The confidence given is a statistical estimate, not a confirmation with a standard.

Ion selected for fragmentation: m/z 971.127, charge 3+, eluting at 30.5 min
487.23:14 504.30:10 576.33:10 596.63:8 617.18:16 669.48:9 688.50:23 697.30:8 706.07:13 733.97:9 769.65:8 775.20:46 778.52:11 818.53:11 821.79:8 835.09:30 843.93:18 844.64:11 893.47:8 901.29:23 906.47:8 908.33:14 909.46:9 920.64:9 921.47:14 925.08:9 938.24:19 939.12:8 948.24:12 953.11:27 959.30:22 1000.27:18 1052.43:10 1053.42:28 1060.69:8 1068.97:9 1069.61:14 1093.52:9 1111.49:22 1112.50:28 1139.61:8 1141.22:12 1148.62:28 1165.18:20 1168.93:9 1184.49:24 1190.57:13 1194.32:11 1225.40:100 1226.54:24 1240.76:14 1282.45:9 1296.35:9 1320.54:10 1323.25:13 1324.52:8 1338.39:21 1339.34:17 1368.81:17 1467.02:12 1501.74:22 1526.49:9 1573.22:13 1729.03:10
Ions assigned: 617.18 is y5; 775.20 is y7; 938.24 is y8; 1053.42 is y9; 1225.40 is y11; 1338.39 is y12; 1501.74 is y13; 1168.93 is y21^2+; 576.33 is b5; 1052.43 is b9; 706.07 is b13^2+; 843.93 is b15^2+; 901.29 is b16^2+; 1068.97 is b19^2+; 1112.50 is b20^2+; 1240.76 is b23^2+; 1320.54 is y12-H2O; 906.47 is b8-H2O; 1060.69 is b19-NH3^2+; 939.12 is y8 isotope; 1226.54 is y11 isotope; 1339.34 is y12 isotope
Possible identities:
  NGQYIGKYQLSASYLN(+0.98)GDYSAANQER (likely)
Precursor neutral mass: 2910.359 Da

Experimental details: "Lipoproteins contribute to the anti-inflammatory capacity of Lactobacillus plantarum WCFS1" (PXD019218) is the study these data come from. Species of origin: Lactiplantibacillus plantarum WCFS1. Culture supernatant proteins TCA-precipitated, SDS-PAGE, five gel slices per sample, in-gel trypsin digestion, C18 cleanup, nanoLC (EASY-nLC) on LTQ Orbitrap XL, label-free quantitation. Sample details: strain: WCFS1; material: culture supernatant proteins; medium: chemically defined medium; extract: TCA precipitation, SDS-PAGE gel slices; genotype: wild type; fraction: gel slice 1. Proteins were cut into peptides with trypsin. Spectra were acquired by CID fragmentation. Fragments were measured at unit resolution, so match them within 0.5 m/z.